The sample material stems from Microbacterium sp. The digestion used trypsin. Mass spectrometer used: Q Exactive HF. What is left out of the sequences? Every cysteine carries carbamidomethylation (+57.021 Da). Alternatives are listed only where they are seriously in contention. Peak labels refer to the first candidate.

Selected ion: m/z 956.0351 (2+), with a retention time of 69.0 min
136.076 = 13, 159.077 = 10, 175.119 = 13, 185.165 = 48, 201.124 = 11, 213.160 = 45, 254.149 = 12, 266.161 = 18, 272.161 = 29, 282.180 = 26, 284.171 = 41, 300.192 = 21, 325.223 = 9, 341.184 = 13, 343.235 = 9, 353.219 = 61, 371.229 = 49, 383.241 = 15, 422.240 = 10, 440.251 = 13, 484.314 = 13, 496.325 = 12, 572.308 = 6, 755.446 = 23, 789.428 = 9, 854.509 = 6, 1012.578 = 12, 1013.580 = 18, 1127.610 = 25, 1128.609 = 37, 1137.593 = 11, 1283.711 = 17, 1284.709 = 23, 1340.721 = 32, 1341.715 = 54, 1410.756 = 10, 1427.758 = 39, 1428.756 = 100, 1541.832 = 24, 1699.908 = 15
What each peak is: 159.077 = int(SA) | 185.165 = a2 | 201.124 = int(IS) | 213.160 = b2 | 254.149 = int(ISA-H2O) | 266.161 = y2-H2O | 272.161 = int(ISA) | 282.180 = b3-H2O | 284.171 = y2 | 300.192 = b3 | 343.235 = a4 | 353.219 = b4-H2O | 371.229 = b4 | 383.241 = y3 | 484.314 = b5 | 496.325 = y4 | 755.446 = y7 | 854.509 = y8 | 1012.578 = y10 | 1127.610 = y11 | 1283.711 = y13 | 1284.709 = y13 M+1 | 1340.721 = y14 | 1427.758 = y15
Best match: VISALSGGVDSAVSTALVHK
Posterior probability: 99%
Lower-ranked matches: none in contention
Elemental formula: C83H143N23O28 | Monoisotopic mass: 1910.0473 Da | Source protein: Glutamine-hydrolyzing GMP synthase (guaA, A0ACD4B9A3) | Residues the ladder does not order: V1-I2, G8-V9, S11-A12, S14-A16, H19-K20